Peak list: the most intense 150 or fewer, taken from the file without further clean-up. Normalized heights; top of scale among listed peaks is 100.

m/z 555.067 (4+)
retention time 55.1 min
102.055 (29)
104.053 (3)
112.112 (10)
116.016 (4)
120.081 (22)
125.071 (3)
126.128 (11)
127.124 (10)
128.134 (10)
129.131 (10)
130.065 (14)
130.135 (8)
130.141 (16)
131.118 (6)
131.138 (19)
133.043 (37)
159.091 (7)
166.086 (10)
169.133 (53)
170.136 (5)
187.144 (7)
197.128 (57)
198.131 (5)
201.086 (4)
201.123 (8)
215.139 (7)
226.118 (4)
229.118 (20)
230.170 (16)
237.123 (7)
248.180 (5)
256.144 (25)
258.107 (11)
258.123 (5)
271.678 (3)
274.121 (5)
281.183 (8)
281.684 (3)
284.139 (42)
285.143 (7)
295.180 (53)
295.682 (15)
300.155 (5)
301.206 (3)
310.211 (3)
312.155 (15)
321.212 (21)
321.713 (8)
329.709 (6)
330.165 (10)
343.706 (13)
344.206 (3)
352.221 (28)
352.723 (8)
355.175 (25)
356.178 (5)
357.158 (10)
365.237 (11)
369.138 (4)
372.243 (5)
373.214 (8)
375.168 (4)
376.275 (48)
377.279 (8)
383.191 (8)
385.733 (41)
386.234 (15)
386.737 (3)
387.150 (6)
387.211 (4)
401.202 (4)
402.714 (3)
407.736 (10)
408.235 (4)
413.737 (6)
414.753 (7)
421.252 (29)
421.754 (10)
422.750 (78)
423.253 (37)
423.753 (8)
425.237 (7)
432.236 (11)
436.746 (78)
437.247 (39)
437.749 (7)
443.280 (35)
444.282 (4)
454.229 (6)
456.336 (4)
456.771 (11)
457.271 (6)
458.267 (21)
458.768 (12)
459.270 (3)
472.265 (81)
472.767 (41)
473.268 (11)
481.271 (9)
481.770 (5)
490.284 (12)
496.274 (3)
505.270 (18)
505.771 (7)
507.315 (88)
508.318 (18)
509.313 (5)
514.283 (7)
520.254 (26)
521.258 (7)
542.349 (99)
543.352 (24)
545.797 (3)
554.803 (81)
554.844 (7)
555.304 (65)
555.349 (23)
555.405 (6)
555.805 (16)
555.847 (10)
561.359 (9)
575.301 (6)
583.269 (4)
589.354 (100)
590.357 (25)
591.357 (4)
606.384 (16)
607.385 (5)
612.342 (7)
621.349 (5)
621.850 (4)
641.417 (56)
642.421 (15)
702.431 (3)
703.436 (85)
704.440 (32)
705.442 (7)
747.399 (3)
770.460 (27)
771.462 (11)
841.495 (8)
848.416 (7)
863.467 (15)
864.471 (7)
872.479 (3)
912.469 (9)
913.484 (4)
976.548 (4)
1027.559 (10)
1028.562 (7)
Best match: [+229.1629]-AAAVVEAADLTLC[+57.0215]PVMK[+229.1629]
Chance of being right: 0.99
Modifications: a TMT 6/10/11-plex tag on the N-terminus, carbamidomethylation on C13 and a TMT 6/10/11-plex tag on K17
Calculated monoisotopic mass: 2216.2314 Da
Bond coverage: 14 of 16
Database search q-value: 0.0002
Observed mass: 2216.239 Da
Residues whose order the peaks leave open: A8-D9, L10-T11
Annotation:
- y1, 376.275
- y2, 507.315
- y3, 606.384
- y4, 703.436
- y4^2, 352.221
- y5, 863.467
- y5^2, 432.236
- y6, 976.548
- b1, 301.206
- b2, 372.243
- b3, 443.280
- b4, 542.349
- b5, 641.417
- b6, 770.460
- b7, 841.495
- b9, 1027.559
- y2-NH3, 490.284
- y3-NH3, 589.354
- y3-NH3^2, 295.180
- y4-NH3^2, 343.706
- internal AAD, 258.107
- internal VEA, 300.155
- internal DLT-H2O, 312.155
- internal DLT, 330.165
- internal C[+57.0215]PV, 357.158
- internal TLC[+57.0215], 375.168
- internal EAAD, 387.150
- internal ADLT, 401.202
- imm(E), 102.055
- imm(M), 104.053
- imm(C(cam)), 133.043
- cleaved tag, 230.170
- reporter ion, 126.128
- reporter ion, 127.124
- reporter ion, 128.134
- reporter ion, 129.131
- reporter ion, 130.135
- reporter ion, 130.141
- reporter ion, 131.138
- y3-NH3^2 isotope, 295.682
- y4-NH3^2 isotope, 344.206
- y4^2 isotope, 352.723
- y1 isotope, 377.279
- b3 isotope, 444.282
- y2 isotope, 508.318
- b4 isotope, 543.352
- y3-NH3 isotope, 590.357
- y3-NH3 2nd isotope, 591.357
- y3 isotope, 607.385
- b5 isotope, 642.421
- y4 isotope, 704.440
- y4 2nd isotope, 705.442
- b6 isotope, 771.462
- y5 isotope, 864.471
- b9 isotope, 1028.562

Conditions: Species: Oceanidesulfovibrio marinus. The sample: run type: fraction series; strain: CS1; material: cells. Proteins were subjected to digestion with trypsin. Acquisition details: instrument Q Exactive Plus, fragmentation HCD.